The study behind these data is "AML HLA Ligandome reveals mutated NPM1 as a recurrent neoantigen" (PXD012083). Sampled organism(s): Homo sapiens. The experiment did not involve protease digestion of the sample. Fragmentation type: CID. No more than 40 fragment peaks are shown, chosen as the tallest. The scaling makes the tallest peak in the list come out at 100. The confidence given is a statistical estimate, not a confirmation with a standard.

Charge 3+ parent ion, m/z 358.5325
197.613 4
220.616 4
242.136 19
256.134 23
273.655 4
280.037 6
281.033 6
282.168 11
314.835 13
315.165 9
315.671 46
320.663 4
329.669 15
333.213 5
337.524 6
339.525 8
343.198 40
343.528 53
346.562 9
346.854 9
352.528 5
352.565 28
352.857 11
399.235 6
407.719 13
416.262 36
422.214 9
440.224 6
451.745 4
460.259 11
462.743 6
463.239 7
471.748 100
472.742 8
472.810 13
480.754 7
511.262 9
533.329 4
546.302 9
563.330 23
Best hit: GPREAFRQL (very high, 99%)
Mods: none | Formula: C47H76N16O13 | Calculated mass: 1072.5778 Da | Error: -2.0 ppm | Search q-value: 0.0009 | Source protein: SCAN domain-containing protein 1 (SCAND1, P57086) | Residues: 121-129 | Organism: Homo sapiens | Measured neutral mass: 1072.576 Da | Order taken from the database: R3-E4
Peak annotations: 220.616 b4^2 | 256.134 b5^2 | 273.655 y4-NH3^2 | 282.168 y4^2 | 320.663 b6-H2O^2 | 329.669 b6^2 | 339.525 y8^3 | 352.528 parent-H2O^3 | 352.857 parent-NH3^3 | 399.235 y3-NH3 | 407.719 b7^2 | 416.262 y3 | 422.214 b4-H2O | 440.224 b4 | 451.745 y7-NH3^2 | 460.259 y7^2 | 462.743 b8-H2O^2 | 463.239 b8-NH3^2 | 471.748 b8^2 | 511.262 b5 | 546.302 y4-NH3 | 563.330 y4